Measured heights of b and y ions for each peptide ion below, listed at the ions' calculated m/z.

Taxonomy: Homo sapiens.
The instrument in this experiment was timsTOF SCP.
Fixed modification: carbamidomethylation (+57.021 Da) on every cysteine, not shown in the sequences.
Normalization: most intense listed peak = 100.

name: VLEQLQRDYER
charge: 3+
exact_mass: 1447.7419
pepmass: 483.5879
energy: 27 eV
masses: [342.202, 433.709, 467.225, 490.251, 491.769, 554.281, 582.252, 618.802, 675.344]
heights: [18, 17, 23, 39, 34, 67, 9, 100, 87]
label: ["b3", "y6(2+)", "y3", "y7(2+)", "b8(2+)", "y8(2+)", "y4", "y9(2+)", "y10(2+)"]

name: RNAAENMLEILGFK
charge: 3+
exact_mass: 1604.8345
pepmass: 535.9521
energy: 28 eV
masses: [294.181, 342.188, 351.203, 394.179, 413.226, 464.287, 542.268, 577.371, 628.327, 656.311, 706.413, 787.352, 819.497, 900.436, 950.538, 1029.478, 1064.581]
heights: [49, 49, 56, 70, 80, 44, 45, 46, 46, 100, 86, 60, 30, 11, 30, 25, 35]
label: ["y2", "b3", "y3", "b7(2+)", "b4", "y4", "b5", "y5", "b11(2+)", "b6", "y6", "b7", "y7", "b8", "y8", "b9", "y9"]

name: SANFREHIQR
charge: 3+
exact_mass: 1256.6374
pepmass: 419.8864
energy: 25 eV
masses: [303.178, 416.262, 419.736, 421.699, 493.270, 542.270, 550.291, 553.320, 576.289, 585.810, 682.363, 705.331, 842.390, 985.533]
heights: [51, 24, 28, 36, 35, 43, 100, 14, 20, 81, 27, 28, 16, 24]
label: ["y2", "y3", "y6(2+)", "b7(2+)", "y7(2+)", "b9(2+)", "y8(2+)", "y4", "b5", "y9(2+)", "y5", "b6", "b7", "y7"]

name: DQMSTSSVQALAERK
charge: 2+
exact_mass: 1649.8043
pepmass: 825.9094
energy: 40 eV
masses: [244.093, 303.214, 375.133, 432.257, 503.294, 616.378, 687.415, 815.473, 914.542, 1276.686]
heights: [51, 100, 63, 59, 86, 19, 59, 57, 40, 21]
label: ["b2", "y2", "b3", "y3", "y4", "y5", "y6", "y7", "y8", "y12"]

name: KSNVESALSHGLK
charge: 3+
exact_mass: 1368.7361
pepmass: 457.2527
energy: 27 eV
masses: [327.700, 429.246, 454.277, 471.256, 541.309, 555.781, 558.288, 621.328, 645.320, 654.393, 716.357, 725.430, 812.462, 941.505, 1040.573]
heights: [97, 62, 43, 69, 62, 97, 47, 100, 7, 54, 67, 55, 72, 61, 31]
label: ["y6(2+)", "b4", "y4", "y9(2+)", "y5", "b11(2+)", "b5", "y12(2+)", "b6", "y6", "b7", "y7", "y8", "y9", "y10"]

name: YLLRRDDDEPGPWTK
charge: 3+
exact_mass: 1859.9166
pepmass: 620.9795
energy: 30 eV
masses: [248.160, 351.724, 409.238, 466.751, 524.265, 588.314, 588.786, 665.823, 685.367, 807.389, 814.409, 857.913, 1044.463, 1047.522]
heights: [84, 75, 73, 95, 100, 6, 64, 85, 47, 78, 45, 62, 47, 23]
label: ["y2", "b5(2+)", "b6(2+)", "b7(2+)", "b8(2+)", "y5", "b9(2+)", "b11(2+)", "y6", "b13(2+)", "y7", "b14(2+)", "y9", "b8"]